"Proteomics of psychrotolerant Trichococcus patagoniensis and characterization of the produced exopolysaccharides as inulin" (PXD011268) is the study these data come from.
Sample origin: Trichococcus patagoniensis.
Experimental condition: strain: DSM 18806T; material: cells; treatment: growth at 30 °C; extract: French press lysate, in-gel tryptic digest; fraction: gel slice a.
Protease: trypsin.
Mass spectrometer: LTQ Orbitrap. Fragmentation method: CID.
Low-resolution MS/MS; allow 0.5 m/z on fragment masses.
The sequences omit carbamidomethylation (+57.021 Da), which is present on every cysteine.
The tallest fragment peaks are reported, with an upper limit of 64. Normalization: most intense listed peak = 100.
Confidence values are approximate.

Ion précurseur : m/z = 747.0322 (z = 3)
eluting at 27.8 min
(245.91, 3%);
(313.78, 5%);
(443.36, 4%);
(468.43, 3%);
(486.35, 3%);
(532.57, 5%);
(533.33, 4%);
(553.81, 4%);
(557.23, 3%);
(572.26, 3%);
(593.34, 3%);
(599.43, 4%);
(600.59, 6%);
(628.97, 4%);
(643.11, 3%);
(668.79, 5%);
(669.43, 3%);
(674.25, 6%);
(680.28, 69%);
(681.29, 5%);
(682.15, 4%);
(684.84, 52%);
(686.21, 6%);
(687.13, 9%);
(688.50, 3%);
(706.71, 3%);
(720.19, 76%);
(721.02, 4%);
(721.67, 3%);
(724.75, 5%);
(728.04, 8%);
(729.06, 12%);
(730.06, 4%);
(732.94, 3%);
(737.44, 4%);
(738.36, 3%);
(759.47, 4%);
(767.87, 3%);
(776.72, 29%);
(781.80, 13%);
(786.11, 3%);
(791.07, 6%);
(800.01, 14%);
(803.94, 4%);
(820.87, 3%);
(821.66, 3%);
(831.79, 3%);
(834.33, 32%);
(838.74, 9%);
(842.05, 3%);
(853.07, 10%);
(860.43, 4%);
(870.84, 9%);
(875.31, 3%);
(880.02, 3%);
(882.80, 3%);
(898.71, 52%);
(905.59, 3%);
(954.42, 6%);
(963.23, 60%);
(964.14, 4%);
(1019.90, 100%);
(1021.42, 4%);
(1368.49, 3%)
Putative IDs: {"SILEEDIAPASDSGEAHLQEK": 0.90}
Modified residues: none | Calculated mass: 2238.0652 Da | Error: +4.3 ppm | Matched intensity: 69% | Bonds covered: 8 of 20 | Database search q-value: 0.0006 | Residues whose order the peaks leave open: S1-I2, P9-S11, D12-K21
Peak identities:
mz,ion
557.23,y10++
1368.49,y13
684.84,y13++
720.19,y14++
776.72,y15++
834.33,y16++
898.71,y17++
963.23,y18++
1019.90,y19++
680.28,y19+++
443.36,b4
572.26,b5
687.13,b6
853.07,b17-H2O++